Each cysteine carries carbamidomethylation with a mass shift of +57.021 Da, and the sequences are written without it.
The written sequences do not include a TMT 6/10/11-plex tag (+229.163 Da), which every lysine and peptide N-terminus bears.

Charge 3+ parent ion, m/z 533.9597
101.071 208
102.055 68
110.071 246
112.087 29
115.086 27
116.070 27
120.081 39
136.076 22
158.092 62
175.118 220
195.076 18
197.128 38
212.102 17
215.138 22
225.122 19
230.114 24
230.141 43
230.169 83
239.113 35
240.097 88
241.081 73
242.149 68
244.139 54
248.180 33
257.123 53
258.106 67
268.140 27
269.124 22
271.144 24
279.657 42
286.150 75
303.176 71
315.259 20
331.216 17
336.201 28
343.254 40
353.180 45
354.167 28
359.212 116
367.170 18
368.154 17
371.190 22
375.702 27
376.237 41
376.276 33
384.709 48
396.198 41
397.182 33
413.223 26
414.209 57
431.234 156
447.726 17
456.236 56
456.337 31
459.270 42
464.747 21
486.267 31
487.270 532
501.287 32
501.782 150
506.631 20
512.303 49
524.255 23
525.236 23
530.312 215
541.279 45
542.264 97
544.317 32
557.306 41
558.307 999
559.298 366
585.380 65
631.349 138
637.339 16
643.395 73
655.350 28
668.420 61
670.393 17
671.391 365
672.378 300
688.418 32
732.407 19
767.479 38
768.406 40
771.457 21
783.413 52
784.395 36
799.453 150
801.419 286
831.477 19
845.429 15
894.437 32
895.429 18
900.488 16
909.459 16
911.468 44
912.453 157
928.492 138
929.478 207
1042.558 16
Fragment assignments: 175.12 [y1], 303.18 [y2], 431.23 [y3], 559.30 [y4], 672.38 [y5], 801.42 [y6], 929.48 [y7], 1042.56 [y8], 557.31 [y9++], 359.21 [b1], 487.27 [b2], 558.31 [b3], 671.39 [b4], 799.45 [b5], 928.49 [b6], 158.09 [y1-NH3], 286.15 [y2-NH3], 413.22 [y3-H2O], 414.21 [y3-NH3], 542.26 [y4-NH3], 655.35 [y5-NH3], 783.41 [y6-H2O], 784.40 [y6-NH3], 912.45 [y7-NH3], 456.24 [y7-H2O++], 541.28 [b3-NH3], 911.47 [b6-NH3], 331.22 [a1], 530.31 [a3], 643.40 [a4], 771.46 [a5], 230.11 [internal QE-CO], 240.10 [internal QE-H2O], 242.15 [internal LQ], 257.12 [internal QQ], 258.11 [internal QE], 353.18 [internal LQE-H2O], 371.19 [internal LQE], 101.07 [Imm-Q], 102.06 [Imm-E], 112.09 [Imm-R-NH3], 230.17 [cleaved tag]
Ranked matches:
* EQALQELQQQR, probability 99%
Mods: only the fixed ones; Error: -0.4 ppm; Explained intensity: 72%; Backbone bonds with an ion: 10 of 10; From protein: Early endosome antigen 1 (EEA1, A0A8V0YKN1); Stretches of unproven order: none

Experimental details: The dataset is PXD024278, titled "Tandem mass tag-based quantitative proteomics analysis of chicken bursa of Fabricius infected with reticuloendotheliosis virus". Material from Gallus gallus was analysed. Peptides were generated by digestion with trypsin. Instrument = Q Exactive Plus; fragmentation = HCD.